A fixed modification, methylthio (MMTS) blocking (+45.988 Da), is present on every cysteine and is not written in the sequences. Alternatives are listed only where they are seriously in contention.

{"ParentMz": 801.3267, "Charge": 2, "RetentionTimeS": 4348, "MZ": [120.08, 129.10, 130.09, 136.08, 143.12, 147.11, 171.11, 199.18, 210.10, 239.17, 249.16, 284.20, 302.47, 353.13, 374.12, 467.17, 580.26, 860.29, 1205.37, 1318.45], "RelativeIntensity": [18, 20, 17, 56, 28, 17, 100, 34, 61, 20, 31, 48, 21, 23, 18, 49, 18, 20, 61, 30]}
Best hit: VAIIDDDMCINCGK
ID confidence: secure, 99%
Elemental formula: C63H108N16O22S5; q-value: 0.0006; Protein match: Dihydropyrimidine dehydrogenase [NADP(+)] (dpyd-1, Q18164); Location: 956-969; Species: Caenorhabditis elegans
Fragment ions:
147.11,y1+
353.13,y3+
467.17,y4+
580.26,y5+
860.29,y7+
1205.37,y10+
1318.45,y11+
171.11,b2+
284.20,b3+
129.10,y1-H2O+
130.09,y1-NH3+
143.12,a2+

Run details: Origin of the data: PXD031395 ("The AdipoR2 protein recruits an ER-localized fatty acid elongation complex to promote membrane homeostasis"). Organisms in this study: Caenorhabditis elegans and Homo sapiens. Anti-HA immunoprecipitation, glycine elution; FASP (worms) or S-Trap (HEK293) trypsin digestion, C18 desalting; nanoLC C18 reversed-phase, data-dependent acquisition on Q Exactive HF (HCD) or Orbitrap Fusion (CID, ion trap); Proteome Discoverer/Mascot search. Recorded for this sample: material: whole worms; extract: anti-HA immunoprecipitate; method: Q Exactive HF, HCD. Peptides were produced with trypsin as the protease. For these spectra the fragmentation method was HCD.